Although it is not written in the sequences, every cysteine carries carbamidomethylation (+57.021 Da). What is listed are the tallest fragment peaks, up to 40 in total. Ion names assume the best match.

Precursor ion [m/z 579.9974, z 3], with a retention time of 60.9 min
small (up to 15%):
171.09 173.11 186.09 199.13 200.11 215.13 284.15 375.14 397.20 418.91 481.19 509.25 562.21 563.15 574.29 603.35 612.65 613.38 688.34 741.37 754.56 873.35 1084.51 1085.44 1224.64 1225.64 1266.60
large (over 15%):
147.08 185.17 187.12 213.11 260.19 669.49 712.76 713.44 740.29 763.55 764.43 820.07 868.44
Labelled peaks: 147.08 = y1+; 260.19 = y2+; 375.14 = y3+; 603.35 = y5+; 740.29 = y6+; 868.44 = y7+; 1224.64 = y11+; 612.65 = y11++; 669.49 = y12++; 712.76 = y13++; 763.55 = y14++; 509.25 = y14+++; 820.07 = y15++; 213.11 = b2+; 754.56 = y14-H2O++; 185.17 = a2+; 574.29 = precursor-H2O+++; 741.37 = y6+ M+1; 1225.64 = y11+ M+1
Candidate sequences: {"VLTSLGDAIKHLDDLK": "near certain"}
Modified residues: none
Chemical formula: C77H132N20O25
Calculated mass: 1736.9672 Da
Precursor mass error: +1.8 ppm
Explained intensity: 67%
Taxon: Homo sapiens
Precursor neutral mass: 1736.970 Da

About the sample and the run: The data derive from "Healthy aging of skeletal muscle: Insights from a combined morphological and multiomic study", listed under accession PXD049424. The biological source of the sample is Homo sapiens. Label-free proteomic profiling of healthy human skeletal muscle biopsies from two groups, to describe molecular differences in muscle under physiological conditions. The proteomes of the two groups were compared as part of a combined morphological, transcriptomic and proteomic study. Cryosections lysed in SDS buffer with sonication, reduced (TCEP), alkylated (IAA), S-Trap trypsin digestion; nano-LC C18 120 min gradient, DIA acquisition on Orbitrap with iRT standards; MaxQuant library-based LFQ. The sample was digested using trypsin. Run on Orbitrap Fusion Lumos, fragmented with HCD. MS2 resolution: low (0.5 m/z tolerance).